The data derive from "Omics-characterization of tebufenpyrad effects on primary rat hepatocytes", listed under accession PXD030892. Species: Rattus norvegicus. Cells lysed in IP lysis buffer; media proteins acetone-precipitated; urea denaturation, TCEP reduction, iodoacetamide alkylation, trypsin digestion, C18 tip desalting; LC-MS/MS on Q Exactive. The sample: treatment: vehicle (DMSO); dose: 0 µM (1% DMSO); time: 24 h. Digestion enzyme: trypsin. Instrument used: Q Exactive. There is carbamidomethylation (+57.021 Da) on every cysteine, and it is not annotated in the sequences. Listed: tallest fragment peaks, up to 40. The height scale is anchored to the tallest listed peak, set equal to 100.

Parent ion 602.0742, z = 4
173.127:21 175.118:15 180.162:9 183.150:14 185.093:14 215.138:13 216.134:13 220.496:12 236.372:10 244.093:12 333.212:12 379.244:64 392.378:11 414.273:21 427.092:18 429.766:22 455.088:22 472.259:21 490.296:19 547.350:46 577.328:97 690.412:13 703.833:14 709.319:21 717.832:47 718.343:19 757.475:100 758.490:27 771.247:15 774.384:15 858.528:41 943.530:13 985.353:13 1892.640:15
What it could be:
1) SKEAWDAGKFANEITPITISVK - fairly high
Elemental formula: C109H173N27O34
Share of listed intensity explained: 48%
Backbone bonds with an ion: 6 of 21
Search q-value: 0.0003
Protein match: Acetyl-CoA acetyltransferase, mitochondrial (Acat1, P17764)
Residues: 219-240
Taxon: Rattus norvegicus
Stretches of unproven order: S1-K2, E3-E13, P16-I17, T18-I19, S20-K22
Matched peaks: 333.212 y3, 547.350 y5, 757.475 y7, 379.244 y7++, 858.528 y8, 429.766 y8++, 216.134 b2, 717.832 b13++, 774.384 b14++, 215.138 y4-NH3++, 709.319 b13-NH3++, 244.093 int(NE)